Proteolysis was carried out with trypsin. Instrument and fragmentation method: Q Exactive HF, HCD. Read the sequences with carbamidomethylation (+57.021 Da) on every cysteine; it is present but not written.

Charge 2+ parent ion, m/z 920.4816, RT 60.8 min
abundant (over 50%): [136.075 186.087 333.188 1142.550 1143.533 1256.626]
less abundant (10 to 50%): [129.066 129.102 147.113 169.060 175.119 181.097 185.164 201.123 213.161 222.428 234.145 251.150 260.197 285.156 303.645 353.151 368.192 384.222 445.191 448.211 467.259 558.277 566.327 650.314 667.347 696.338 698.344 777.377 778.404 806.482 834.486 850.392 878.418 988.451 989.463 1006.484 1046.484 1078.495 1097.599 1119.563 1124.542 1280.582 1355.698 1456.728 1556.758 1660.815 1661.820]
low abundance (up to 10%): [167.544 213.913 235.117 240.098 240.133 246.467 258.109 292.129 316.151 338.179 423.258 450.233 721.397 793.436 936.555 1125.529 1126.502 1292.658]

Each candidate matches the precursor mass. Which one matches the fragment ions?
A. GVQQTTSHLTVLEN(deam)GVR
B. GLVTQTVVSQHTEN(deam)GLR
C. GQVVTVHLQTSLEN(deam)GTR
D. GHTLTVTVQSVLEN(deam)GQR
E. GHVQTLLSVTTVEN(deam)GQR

C, GQVVTVHLQTSLEN(deam)GTR. b and y ions matched to peaks: 3 for A, 1 for B, 16 for C, 1 for D and 1 for E.

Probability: 99%
Ion assignments:
333.188 y3
186.087 b2
1256.626 y11
285.156 b3
175.119 y1
1006.484 y9
1119.563 y10
806.482 a8
1456.728 y13
448.211 y4
878.418 y8
467.259 b5-H2O
445.191 internal SLEN(deam)
251.150 internal HL
834.486 b8
1355.698 y12
384.222 b4
989.463 y9-NH3
169.060 b2-NH3
201.123 internal VT
988.451 y9-H2O
777.377 y7
566.327 b6-H2O
778.404 y14 2+
338.179 internal TVH
721.397 b7